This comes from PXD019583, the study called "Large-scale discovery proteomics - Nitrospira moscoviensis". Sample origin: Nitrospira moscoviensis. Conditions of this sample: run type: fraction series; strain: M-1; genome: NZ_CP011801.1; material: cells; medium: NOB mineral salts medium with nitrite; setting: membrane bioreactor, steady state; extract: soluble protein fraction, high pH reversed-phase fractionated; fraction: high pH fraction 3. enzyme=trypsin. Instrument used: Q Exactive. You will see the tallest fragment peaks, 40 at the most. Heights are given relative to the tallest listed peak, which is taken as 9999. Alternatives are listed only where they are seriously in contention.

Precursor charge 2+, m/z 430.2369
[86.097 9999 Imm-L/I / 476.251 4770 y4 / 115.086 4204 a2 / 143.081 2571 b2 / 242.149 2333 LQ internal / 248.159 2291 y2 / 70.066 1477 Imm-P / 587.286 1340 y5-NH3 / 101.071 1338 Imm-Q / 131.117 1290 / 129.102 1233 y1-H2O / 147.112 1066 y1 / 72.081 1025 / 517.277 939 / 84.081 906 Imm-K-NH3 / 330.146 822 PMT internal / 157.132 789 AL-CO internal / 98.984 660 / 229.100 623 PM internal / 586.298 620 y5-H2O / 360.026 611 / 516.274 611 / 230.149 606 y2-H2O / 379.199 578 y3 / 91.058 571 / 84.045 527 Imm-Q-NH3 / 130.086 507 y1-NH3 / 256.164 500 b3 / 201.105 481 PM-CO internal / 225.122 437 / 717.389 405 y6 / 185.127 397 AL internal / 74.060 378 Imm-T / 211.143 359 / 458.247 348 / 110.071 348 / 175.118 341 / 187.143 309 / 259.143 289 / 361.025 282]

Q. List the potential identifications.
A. AALQPMTK
Confidence: very high, 99%
Other contenders: none